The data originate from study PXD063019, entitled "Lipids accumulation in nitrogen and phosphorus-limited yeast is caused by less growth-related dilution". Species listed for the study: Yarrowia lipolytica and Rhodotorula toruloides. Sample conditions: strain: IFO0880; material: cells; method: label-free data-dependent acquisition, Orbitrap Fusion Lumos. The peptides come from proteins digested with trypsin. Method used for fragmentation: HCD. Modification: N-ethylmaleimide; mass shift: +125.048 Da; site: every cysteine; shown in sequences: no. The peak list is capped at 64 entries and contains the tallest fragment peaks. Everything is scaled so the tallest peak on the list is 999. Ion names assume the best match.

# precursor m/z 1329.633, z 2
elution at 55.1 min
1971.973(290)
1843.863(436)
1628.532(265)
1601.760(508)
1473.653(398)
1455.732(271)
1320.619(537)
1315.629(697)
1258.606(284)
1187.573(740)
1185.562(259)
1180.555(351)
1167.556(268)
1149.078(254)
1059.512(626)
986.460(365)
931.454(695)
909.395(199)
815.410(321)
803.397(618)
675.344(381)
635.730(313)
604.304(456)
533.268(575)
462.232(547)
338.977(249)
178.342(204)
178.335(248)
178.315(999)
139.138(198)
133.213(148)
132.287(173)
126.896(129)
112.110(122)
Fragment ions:
| m/z | ion |
|---|---|
| 1187.573 | y17 |
| 1315.629 | y19 |
| 931.454 | y13 |
| 1059.512 | y15 |
| 803.397 | y11 |
| 533.268 | y7 |
| 462.232 | y6 |
| 1320.619 | prec-H2O^2 |
| 1601.760 | y23 |
| 604.304 | y8 |
| 1843.863 | y27 |
| 675.344 | y9 |
| 986.460 | b13 |
| 1180.555 | y33^2 |
| 815.410 | b10 |
| 1258.606 | y18 |
| 1167.556 | b16-H2O |
| 1185.562 | b16 |
Top hit: GGALSGLMGAGGGAGASAGAGAGAGAGAAAAGGSGGK
Estimated confidence: fairly high, 90%
Chemical formula: C105H176N38O41S
Calculated mass: 2657.2576 Da
Explained intensity: 66%
Bond coverage: 15 of 36
Precursor neutral mass: 2657.251 Da
Order not shown by the fragments: G1-L4, S5-A10, G15-A16, S17-A18, G21-A22, G23-A24, G25-A26, G27-A28, G32-K37